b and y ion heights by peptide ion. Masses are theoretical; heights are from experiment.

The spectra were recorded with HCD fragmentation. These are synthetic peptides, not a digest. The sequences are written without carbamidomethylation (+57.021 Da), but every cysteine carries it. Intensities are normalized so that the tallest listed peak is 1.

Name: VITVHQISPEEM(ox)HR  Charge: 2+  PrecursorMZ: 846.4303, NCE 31
(175.119,0.250) y1,
(213.160,0.300) b2,
(312.178,0.090) y2,
(314.207,0.570) b3,
(413.276,0.100) b4,
(459.213,0.100) y3,
(550.335,0.450) b5,
(571.767,0.040) y9 2+,
(588.256,0.140) y4,
(640.296,0.910) y10 2+,
(678.393,0.670) b6,
(689.830,0.180) y11 2+,
(717.298,0.030) y5,
(740.354,0.380) y12 2+,
(791.477,0.410) b7,
(796.896,0.110) y13 2+,
(878.509,0.190) b8,
(901.383,1.000) y7,
(1014.467,0.820) y8,
(1104.605,0.020) b10,
(1142.526,0.680) y9,
(1233.647,0.050) b11,
(1279.585,0.530) y10,
(1378.653,0.050) y11,
(1479.701,0.060) y12,
(1517.742,0.040) b13

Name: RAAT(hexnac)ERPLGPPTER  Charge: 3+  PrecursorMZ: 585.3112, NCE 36
(175.119,1.000) y1,
(405.209,0.020) y3,
(444.730,0.300) b6 2+,
(502.262,0.070) y4,
(511.791,0.140) y9 2+,
(549.799,0.030) b8 2+,
(576.312,0.030) y10 2+,
(578.309,0.540) b9 2+,
(599.315,0.170) y5,
(626.836,0.070) b10 2+,
(656.336,0.220) y6,
(675.362,0.030) b11 2+,
(725.886,0.220) b12 2+,
(728.376,0.030) y11 2+,
(732.352,0.030) b5,
(763.894,0.090) y12 2+,
(769.420,0.090) y7,
(790.407,0.720) b13 2+,
(799.413,0.470) y13 2+,
(866.473,0.480) y8

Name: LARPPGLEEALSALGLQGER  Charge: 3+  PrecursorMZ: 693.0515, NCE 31
(175.119,0.070) y1,
(185.128,0.040) b2,
(304.162,0.020) y2,
(341.230,0.060) b3,
(353.224,0.010) b7 2+,
(361.183,0.140) y3,
(386.719,0.040) y7 2+,
(417.745,0.080) b8 2+,
(482.267,0.270) b9 2+,
(489.242,0.140) y4,
(517.785,0.410) b10 2+,
(574.327,0.150) b11 2+,
(592.357,0.040) b6,
(602.326,0.170) y5,
(617.843,0.130) b12 2+,
(653.362,0.100) b13 2+,
(659.347,1.000) y6,
(705.441,0.090) b7,
(709.904,0.070) b14 2+,
(738.414,0.050) b15 2+,
(772.431,0.410) y7,
(834.483,0.110) b8,
(843.468,0.240) y8,
(930.500,0.450) y9,
(963.526,0.140) b9,
(1034.563,0.270) b10,
(1043.584,0.100) y10,
(1114.621,0.030) y11,
(1147.647,0.050) b11,
(1234.679,0.020) b12,
(1305.716,0.060) b13

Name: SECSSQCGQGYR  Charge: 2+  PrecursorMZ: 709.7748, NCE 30
(175.119,0.180) y1,
(217.082,0.450) b2,
(338.182,0.100) y2,
(377.113,0.350) b3,
(395.204,0.490) y3,
(434.690,0.020) y7 2+,
(464.145,0.050) b4,
(478.206,0.020) y8 2+,
(521.722,0.030) y9 2+,
(523.262,0.110) y4,
(551.177,0.030) b5,
(580.284,0.610) y5,
(601.737,0.460) y10 2+,
(666.259,0.020) y11 2+,
(679.235,0.040) b6,
(740.314,0.860) y6,
(839.266,0.030) b7,
(868.373,0.520) y7,
(955.405,0.820) y8,
(1042.437,1.000) y9,
(1081.367,0.020) b10,
(1202.468,0.470) y10

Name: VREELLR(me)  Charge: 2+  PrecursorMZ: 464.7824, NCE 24
(189.135,0.970) y1,
(256.177,0.200) b2,
(302.219,0.050) y2,
(385.219,0.040) b3,
(415.248,0.050) y6 2+,
(415.303,0.220) y3,
(514.262,0.330) b4,
(544.345,0.170) y4,
(627.346,0.230) b5,
(673.388,0.650) y5,
(740.430,1.000) b6

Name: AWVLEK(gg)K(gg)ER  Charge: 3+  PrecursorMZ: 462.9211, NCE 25
(175.119,0.050) y1,
(258.124,0.430) b2,
(304.162,0.050) y2,
(357.192,0.050) b3,
(394.722,0.070) y4 2+,
(459.244,0.200) y5 2+,
(515.786,0.510) y6 2+,
(546.299,0.100) y3,
(565.320,1.000) y7 2+,
(658.359,0.110) y8 2+,
(788.437,0.100) y4,
(917.480,0.170) y5,
(1030.564,0.030) y6

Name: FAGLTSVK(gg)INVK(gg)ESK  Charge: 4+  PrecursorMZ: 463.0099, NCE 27
(147.113,0.140) y1,
(219.113,0.300) b2,
(234.145,0.280) y2,
(276.134,0.300) b3,
(303.166,0.030) y4 2+,
(352.701,0.090) y5 2+,
(363.187,0.210) y3,
(389.218,0.110) b4,
(391.891,0.030) y8 3+,
(409.722,0.050) y6 2+,
(424.914,0.040) y9 3+,
(466.264,0.140) y7 2+,
(487.607,0.040) y11 3+,
(490.266,0.080) b5,
(525.302,0.020) y12 3+,
(544.309,0.030) y13 3+,
(577.298,0.120) b6,
(587.333,1.000) y8 2+,
(605.325,0.600) y4,
(636.867,0.330) y9 2+,
(676.366,0.040) b7,
(680.383,0.260) y10 2+,
(704.394,0.260) y5,
(730.907,0.350) y11 2+,
(787.449,0.030) y12 2+,
(815.960,0.020) y13 2+,
(818.437,0.450) y6,
(918.504,0.030) b8,
(931.521,0.250) y7,
(1173.659,0.040) y8

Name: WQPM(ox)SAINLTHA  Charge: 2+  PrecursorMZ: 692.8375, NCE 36
(227.114,1.000) y2,
(315.145,0.381) b2,
(328.162,0.433) y3,
(441.246,0.113) y4,
(535.769,0.268) y10 2+,
(555.289,0.412) y5,
(668.373,0.217) y6,
(739.410,0.144) y7,
(826.442,0.516) y8,
(973.477,0.155) y9,
(1070.530,0.371) y10

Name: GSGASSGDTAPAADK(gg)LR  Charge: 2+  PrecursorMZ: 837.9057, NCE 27
(175.119,0.030) y1,
(202.082,0.020) b3,
(273.119,0.040) b4,
(288.203,0.020) y2,
(360.151,0.040) b5,
(447.183,0.020) b6,
(530.341,0.050) y3,
(619.232,0.050) b8,
(645.368,0.060) y4,
(658.334,0.020) y12 2+,
(701.850,0.070) y13 2+,
(716.405,0.070) y5,
(720.279,0.040) b9,
(737.368,0.010) y14 2+,
(765.879,0.040) y15 2+,
(787.442,0.040) y6,
(791.317,0.100) b10,
(809.395,0.020) y16 2+,
(884.495,1.000) y7,
(955.532,0.230) y8,
(959.406,0.010) b12,
(1030.444,0.010) b13,
(1056.580,0.180) y9,
(1171.607,0.090) y10,
(1228.628,0.210) y11,
(1315.660,0.150) y12,
(1402.692,0.090) y13

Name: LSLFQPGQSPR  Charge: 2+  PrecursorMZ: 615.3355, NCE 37
(175.119,0.080) y1,
(201.123,0.120) b2,
(272.172,0.060) y2,
(314.207,0.050) b3,
(321.172,0.040) y6 2+,
(359.204,0.050) y3,
(461.276,0.010) b4,
(544.284,0.060) y5,
(641.337,1.000) y6,
(769.395,0.180) y7,
(916.464,0.230) y8,
(1029.548,0.050) y9,
(1116.580,0.050) y10

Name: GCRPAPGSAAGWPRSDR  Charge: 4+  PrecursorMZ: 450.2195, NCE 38
(175.119,0.950) y1,
(187.584,0.050) b3 2+,
(218.059,0.100) b2,
(236.110,0.030) b4 2+,
(267.143,0.040) y4 2+,
(271.629,0.070) b5 2+,
(315.670,0.150) y5 2+,
(320.155,0.060) b6 2+,
(348.666,0.050) b7 2+,
(374.160,0.600) b3,
(377.178,0.140) y3,
(408.709,0.070) y6 2+,
(437.220,0.370) y7 2+,
(471.213,0.140) b4,
(472.738,0.620) y8 2+,
(508.257,0.380) y9 2+,
(527.606,0.040) y15 3+,
(542.250,0.850) b5,
(551.773,0.420) y10 2+,
(580.284,1.000) y11 2+,
(580.950,0.030) y16 3+,
(628.810,0.330) y12 2+,
(630.332,0.070) y5,
(664.329,0.040) y13 2+,
(696.325,0.140) b7,
(712.855,0.030) y14 2+,
(783.357,0.060) b8